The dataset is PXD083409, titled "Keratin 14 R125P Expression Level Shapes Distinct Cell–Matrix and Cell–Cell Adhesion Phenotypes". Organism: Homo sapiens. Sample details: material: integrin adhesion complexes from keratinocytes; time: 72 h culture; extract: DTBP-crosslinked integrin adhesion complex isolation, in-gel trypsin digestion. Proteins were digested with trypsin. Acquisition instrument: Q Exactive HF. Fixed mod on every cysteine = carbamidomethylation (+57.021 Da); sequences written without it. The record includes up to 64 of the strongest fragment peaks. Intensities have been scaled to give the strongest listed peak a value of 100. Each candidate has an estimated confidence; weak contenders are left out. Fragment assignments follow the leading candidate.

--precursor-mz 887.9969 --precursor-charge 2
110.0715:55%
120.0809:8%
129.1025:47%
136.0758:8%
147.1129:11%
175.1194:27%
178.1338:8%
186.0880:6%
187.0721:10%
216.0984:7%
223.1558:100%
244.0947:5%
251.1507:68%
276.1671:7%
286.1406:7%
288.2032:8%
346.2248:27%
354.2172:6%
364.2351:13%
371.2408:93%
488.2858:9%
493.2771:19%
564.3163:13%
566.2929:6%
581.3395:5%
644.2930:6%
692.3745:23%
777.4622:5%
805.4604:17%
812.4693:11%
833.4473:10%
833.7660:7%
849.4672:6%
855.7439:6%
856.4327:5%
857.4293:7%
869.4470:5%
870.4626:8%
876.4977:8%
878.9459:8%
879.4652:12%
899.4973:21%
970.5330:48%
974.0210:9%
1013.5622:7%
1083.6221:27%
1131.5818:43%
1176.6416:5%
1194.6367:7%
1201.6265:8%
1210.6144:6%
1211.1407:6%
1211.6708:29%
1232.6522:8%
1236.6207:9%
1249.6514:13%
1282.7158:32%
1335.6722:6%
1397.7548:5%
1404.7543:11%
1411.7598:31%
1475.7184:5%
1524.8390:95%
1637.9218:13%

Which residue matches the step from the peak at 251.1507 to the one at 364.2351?
A residue mass of 113.0841, that of leucine or isoleucine (L/I), matches the observed gap of 113.0844.

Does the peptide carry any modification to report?
No.

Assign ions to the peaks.
175.1194: y1 +R
371.2408: y3 +PV
812.4693: y8
899.4973: y9 +S
970.5330: y10 +A
1083.6221: y11 +I
1211.6708: y12 +Q
1282.7158: y13 +A
1411.7598: y14 +E
1524.8390: y15 +L
1637.9218: y16 +I
251.1507: b2 +HI
364.2351: b3 +L
493.2771: b4 +E
564.3163: b5 +A
692.3745: b6 +Q
805.4604: b7 +I
876.4977: b8 +A
1176.6416: b12
1404.7543: b14 +ID
354.2172: y3-17
581.3395: y5-18
346.2248: b3-18
223.1558: a2
777.4622: a7
216.0984: int. ASG
110.0715: H immonium

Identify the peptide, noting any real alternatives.
HILEAQIASGGVIDPVR
How sure: high, 99%

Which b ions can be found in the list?
b2, b3, b4, b5, b6, b7, b8, b12 and b14.